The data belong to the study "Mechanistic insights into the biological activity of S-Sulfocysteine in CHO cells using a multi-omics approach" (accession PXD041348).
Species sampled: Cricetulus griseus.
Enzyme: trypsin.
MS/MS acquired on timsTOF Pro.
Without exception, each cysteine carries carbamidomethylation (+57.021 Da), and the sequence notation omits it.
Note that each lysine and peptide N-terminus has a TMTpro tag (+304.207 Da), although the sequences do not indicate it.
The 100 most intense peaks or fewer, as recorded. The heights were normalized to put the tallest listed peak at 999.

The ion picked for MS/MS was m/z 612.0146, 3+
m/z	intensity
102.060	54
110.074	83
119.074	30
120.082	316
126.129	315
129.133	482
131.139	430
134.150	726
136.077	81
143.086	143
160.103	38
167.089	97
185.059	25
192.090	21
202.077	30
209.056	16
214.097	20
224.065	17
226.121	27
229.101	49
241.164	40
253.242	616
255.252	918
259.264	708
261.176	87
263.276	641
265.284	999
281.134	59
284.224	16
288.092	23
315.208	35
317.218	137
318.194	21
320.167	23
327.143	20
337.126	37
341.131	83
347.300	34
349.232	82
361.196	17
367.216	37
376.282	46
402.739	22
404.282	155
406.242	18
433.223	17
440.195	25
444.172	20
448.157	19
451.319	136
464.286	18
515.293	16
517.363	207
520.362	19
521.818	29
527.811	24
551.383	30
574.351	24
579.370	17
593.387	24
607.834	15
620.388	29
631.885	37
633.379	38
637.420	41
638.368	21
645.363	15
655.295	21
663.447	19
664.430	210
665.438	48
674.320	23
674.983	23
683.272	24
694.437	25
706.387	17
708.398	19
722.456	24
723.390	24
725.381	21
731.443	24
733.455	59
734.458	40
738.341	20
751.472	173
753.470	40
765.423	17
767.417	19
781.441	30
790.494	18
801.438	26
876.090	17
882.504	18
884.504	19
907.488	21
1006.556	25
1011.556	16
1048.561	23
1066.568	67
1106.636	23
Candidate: VIFSMEEGSVK (prob. 99%)
Modifications: only the fixed ones; Chemical formula: C70[13C]14H138N14[15N]4O24S; Theoretical neutral mass: 1833.0203 Da; Precursor mass error: +0.9 ppm; Matched intensity: 35%; Bonds covered: 9 of 10; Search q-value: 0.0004; Observed mass: 1833.022 Da
Identified fragments:
mz,ion
120.082,immonium F
126.129,reporter ion
129.133,reporter ion
131.139,reporter ion
134.150,reporter ion
376.282,a1
404.282,b1
451.319,y1
517.363,b2
620.388,y3-NH3
637.420,y3
664.430,b3
665.438,b3 isotope
694.437,y4
733.455,b4-H2O
734.458,b4-H2O isotope
751.472,b4
882.504,b5
1011.556,b6